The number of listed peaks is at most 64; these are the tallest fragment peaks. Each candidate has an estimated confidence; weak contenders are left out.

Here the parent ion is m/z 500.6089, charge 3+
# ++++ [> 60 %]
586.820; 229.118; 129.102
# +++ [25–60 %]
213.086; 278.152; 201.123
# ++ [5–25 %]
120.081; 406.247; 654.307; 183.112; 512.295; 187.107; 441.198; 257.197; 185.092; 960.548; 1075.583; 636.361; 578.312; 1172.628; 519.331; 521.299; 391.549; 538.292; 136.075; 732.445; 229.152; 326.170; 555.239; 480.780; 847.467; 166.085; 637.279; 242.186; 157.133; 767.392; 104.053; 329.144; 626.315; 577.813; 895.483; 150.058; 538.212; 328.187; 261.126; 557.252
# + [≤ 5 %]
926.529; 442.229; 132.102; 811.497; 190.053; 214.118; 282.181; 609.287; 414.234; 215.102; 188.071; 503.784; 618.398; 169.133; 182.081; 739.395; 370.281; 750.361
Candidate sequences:
#1 LDVPDLDNVIKKM (very strong, 99%)
Mods: none | Formula: C66H114N16O21S | Matched intensity: 69% | Observed mass: 1498.805 Da | Termini: one end was not made by the enzyme | Residues whose order the peaks leave open: L1-D2
Ion assignments: 586.820: y10^2 | 229.118: b2 | 213.086: int PD | 278.152: y2 | 201.123: a2 | 406.247: y3 | 654.307: int PDLDNV | 187.107: int DV-CO | 441.198: int PDLD | 257.197: int KK | 185.092: int PD-CO | 960.548: y8 | 1075.583: y9 | 578.312: y10-NH3^2 | 1172.628: y10 | 519.331: y4 | 391.549: y10^3 | 538.292: y9^2 | 732.445: y6 | 326.170: int PDL | 555.239: int PDLDN | 480.780: y8^2 | 847.467: y7 | 242.186: int IK | 104.053: imm(M) | 329.144: int DNV | 577.813: y10-H2O^2 | 150.058: y1 | 328.187: b3 | 261.126: y2-NH3 | 442.229: int LDNV | 214.118: int NV | 215.102: int DV | 618.398: y5 | 370.281: int IKK | 750.361: b7-H2O

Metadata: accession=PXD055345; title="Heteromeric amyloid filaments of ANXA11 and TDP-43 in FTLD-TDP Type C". The sample was obtained from Homo sapiens. Sample conditions: material: prefrontal cortex, sarkosyl-insoluble filament extract; clinical group: FTLD-TDP type C; extract: sarkosyl-insoluble, chymotrypsin digest; fraction: 4. Peptides were generated by digestion with chymotrypsin. For these measurements the instrument was Q Exactive Plus and fragmentation was done by HCD.